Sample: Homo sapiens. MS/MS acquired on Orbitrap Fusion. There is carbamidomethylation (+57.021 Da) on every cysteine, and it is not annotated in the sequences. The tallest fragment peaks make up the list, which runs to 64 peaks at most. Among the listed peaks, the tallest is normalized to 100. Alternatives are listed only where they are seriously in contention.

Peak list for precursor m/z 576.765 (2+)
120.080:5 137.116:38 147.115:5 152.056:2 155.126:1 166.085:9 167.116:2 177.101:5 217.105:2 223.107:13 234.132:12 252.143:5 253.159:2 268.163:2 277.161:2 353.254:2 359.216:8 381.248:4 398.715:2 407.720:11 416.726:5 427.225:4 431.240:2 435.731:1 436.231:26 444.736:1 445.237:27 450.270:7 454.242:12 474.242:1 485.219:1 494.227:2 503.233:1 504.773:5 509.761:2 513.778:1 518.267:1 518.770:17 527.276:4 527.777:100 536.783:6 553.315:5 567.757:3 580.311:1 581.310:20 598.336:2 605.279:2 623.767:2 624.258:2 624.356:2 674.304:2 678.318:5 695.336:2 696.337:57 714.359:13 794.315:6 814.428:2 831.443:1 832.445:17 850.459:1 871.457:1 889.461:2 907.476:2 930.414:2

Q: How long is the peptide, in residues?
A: Its length is 9 residues.

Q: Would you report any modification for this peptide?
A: Yes, it carries a heavy SILAC label on R1, phosphorylation on S4 and a heavy SILAC label on K7.

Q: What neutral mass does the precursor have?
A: Using (m/z − 1.00728) × 2, the mass is 1151.515 Da.

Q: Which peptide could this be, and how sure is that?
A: R(+10.01)TLS(+79.97)MDK(+8.01)GF, secure

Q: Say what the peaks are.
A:
120.08 → imm(F)
166.09 → y1
223.11 → y2
252.14 → internal DK(+8.01)
268.16 → b2
353.25 → a3
359.22 → y3
381.25 → b3
416.73 → b7-H3PO4++
445.24 → b8-H3PO4++
450.27 → b4-H3PO4
474.24 → y4
485.22 → b8-H2O++
494.23 → b8++
527.78 → precursor-H3PO4++
567.76 → precursor-H2O++
581.31 → b5-H3PO4
605.28 → y5
674.30 → y6-H3PO4
696.34 → b6-H3PO4
794.32 → b6
832.45 → b7-H3PO4
889.46 → b8-H3PO4
930.41 → b7

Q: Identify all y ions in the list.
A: y1, y2, y3, y4 and y5.

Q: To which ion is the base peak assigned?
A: That's precursor-H3PO4++ at m/z 527.777, in other words the whole peptide after loss of phosphoric acid.

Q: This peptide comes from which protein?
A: ATP-dependent 6-phosphofructokinase, liver type (PFKL, P17858), residues 772 to 780.